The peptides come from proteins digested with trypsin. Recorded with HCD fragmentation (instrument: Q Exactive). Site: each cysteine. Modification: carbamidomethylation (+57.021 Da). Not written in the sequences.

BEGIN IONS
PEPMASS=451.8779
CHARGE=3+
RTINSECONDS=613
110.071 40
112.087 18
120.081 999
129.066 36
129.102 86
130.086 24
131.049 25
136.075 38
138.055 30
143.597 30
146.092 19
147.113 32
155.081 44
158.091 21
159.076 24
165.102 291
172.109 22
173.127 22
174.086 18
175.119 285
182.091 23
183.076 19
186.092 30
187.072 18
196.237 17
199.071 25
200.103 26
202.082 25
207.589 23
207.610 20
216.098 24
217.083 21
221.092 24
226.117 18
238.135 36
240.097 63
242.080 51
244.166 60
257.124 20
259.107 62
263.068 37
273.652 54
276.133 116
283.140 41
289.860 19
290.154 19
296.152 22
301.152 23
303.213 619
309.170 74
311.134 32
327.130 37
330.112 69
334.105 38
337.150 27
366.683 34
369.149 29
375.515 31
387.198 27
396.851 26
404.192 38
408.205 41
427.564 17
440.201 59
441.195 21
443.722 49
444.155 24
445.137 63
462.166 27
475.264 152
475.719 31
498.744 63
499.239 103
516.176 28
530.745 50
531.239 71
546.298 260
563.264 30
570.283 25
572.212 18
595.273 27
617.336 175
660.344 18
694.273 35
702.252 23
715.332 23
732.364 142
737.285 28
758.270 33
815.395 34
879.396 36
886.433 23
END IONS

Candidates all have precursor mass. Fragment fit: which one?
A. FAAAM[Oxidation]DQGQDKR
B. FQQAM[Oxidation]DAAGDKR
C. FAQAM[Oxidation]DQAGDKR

Select B (FQQAM[Oxidation]DAAGDKR). Totals of matched b and y ions: 5 for A, 16 for B and 6 for C.

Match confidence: confident, 99%
Explained peaks:
* 175.119 = y1
* 303.213 = y2
* 475.264 = y4
* 238.135 = y4²⁺
* 546.298 = y5
* 273.652 = y5²⁺
* 617.336 = y6
* 309.170 = y6²⁺
* 732.364 = y7
* 366.683 = y7²⁺
* 879.396 = y8
* 440.201 = y8²⁺
* 475.719 = y9²⁺
* 276.133 = b2
* 404.192 = b3
* 737.285 = b6
* 158.091 = y1-NH3
* 143.597 = y2-NH3²⁺
* 715.332 = y7-NH3
* 815.395 = y8-CH4SO
* 408.205 = y8-CH4SO²⁺
* 886.433 = y9-CH4SO
* 443.722 = y9-CH4SO²⁺
* 530.745 = y10-H2O²⁺
* 531.239 = y10-NH3²⁺
* 595.273 = y11-NH3²⁺
* 259.107 = b2-NH3
* 129.066 = internal AG
* 159.076 = internal DA-CO
* 172.109 = internal QA-CO
* 187.072 = internal DA
* 200.103 = internal QA
* 257.124 = internal QQ
* 263.068 = internal M[Oxidation]D
* 301.152 = internal GDK
* 334.105 = internal AM[Oxidation]D
* 462.166 = internal QAM[Oxidation]D
* 112.087 = imm(R-NH3)
* 120.081 = imm(F)